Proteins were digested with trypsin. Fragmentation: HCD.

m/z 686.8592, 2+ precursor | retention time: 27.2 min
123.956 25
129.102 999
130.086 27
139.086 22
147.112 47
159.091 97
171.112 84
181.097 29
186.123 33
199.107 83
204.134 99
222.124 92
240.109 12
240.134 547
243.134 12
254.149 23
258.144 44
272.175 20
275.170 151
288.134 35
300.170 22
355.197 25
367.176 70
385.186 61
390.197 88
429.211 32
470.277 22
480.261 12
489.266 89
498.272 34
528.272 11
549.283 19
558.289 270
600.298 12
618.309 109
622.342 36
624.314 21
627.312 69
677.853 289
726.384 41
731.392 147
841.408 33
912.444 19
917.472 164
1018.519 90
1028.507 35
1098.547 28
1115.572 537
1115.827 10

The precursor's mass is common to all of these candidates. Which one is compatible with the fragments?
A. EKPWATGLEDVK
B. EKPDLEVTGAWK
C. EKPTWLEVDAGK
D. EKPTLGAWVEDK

Chosen: C (EKPTWLEVDAGK).

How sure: 99%
Fragment assignments: 129.10 [y1-18], 130.09 [y1-17], 147.11 [y1], 159.09 [Imm-W], 171.11 [internal PT-28], 181.10 [internal PT-18], 186.12 [y2-18], 199.11 [internal PT], 204.13 [y2], 240.13 [b2-18], 243.13 [internal LE], 258.14 [b2], 272.18 [internal WL-28], 275.17 [y3], 288.13 [internal TW], 300.17 [internal WL], 355.20 [b3], 367.18 [internal PTW-18], 385.19 [internal PTW], 390.20 [y4], 429.21 [internal WLE], 489.27 [y5], 498.27 [internal PTWL], 549.28 [y10-18^2], 558.29 [y10^2], 600.30 [y6-18], 618.31 [y6], 622.34 [y11^2], 624.31 [b5-18], 627.31 [internal PTWLE], 677.85 [prec-18^2], 726.38 [internal PTWLEV], 731.39 [y7], 917.47 [y8], 1018.52 [y9], 1098.55 [b9], 1115.57 [y10]